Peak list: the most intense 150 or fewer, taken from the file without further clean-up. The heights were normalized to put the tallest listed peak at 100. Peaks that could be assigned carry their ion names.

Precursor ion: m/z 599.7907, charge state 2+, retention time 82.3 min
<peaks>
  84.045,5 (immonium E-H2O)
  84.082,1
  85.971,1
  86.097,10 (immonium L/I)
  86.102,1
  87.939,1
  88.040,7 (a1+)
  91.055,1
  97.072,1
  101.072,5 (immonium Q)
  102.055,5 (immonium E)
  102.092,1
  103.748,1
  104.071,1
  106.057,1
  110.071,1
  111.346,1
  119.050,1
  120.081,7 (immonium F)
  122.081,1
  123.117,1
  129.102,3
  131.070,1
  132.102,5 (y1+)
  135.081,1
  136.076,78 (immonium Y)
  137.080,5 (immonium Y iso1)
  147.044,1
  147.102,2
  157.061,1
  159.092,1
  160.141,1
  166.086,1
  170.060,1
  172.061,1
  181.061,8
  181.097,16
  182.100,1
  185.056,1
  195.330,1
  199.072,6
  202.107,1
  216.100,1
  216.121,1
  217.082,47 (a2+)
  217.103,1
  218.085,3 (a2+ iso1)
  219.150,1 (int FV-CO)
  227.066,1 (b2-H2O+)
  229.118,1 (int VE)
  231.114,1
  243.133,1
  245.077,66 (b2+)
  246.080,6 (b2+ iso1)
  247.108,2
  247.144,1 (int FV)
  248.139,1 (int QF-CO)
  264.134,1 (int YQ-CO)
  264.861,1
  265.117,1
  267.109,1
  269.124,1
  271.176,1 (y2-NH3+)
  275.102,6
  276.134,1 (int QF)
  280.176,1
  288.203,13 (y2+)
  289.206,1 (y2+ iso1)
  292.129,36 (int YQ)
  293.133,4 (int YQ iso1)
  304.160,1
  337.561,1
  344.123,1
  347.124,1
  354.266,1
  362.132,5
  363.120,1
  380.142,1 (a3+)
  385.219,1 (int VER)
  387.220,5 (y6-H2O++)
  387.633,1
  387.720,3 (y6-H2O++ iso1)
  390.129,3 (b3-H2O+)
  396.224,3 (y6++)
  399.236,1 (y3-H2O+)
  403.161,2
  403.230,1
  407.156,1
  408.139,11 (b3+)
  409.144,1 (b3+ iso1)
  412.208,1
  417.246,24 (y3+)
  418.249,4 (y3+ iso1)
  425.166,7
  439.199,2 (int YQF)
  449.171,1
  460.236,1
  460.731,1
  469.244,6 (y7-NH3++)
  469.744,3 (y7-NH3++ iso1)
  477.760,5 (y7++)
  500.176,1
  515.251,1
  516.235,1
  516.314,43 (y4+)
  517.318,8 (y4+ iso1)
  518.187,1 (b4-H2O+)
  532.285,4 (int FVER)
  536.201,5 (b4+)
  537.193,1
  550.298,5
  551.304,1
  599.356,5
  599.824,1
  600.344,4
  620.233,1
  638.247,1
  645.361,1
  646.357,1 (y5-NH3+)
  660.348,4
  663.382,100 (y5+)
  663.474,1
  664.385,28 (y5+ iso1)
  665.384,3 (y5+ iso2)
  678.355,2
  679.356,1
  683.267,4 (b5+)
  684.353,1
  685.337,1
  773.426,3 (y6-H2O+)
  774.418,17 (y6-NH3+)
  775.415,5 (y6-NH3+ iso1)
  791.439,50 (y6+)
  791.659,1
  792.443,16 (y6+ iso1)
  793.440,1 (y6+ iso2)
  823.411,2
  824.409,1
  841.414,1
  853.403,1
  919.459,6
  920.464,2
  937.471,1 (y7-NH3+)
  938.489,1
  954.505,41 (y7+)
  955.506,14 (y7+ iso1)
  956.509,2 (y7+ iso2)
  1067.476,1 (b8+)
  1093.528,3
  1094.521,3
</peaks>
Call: DEYQFVERL
Match probability: 99%
Calculated monoisotopic mass: 1197.5666 Da
Error: +0.2 ppm
Explained intensity: 83%
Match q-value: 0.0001
Protein match: Large ribosomal subunit protein mL49 (MRPL49, Q13405)
Residues: 43-51
Precursor neutral mass: 1197.567 Da
Residues the ladder does not order: D1-E2

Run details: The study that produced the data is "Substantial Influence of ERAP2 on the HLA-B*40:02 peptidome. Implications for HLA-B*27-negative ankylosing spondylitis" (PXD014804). The sample was sourced from Homo sapiens. Sample conditions: strain: HMy2.C1R transfected with HLA-B*40:02; material: B lymphoblastoid cells; extract: HLA class I-bound peptides (W6/32 immunoaffinity, acid elution). Which protease was used? None; the peptides were measured undigested. Instrument: Q Exactive, HCD.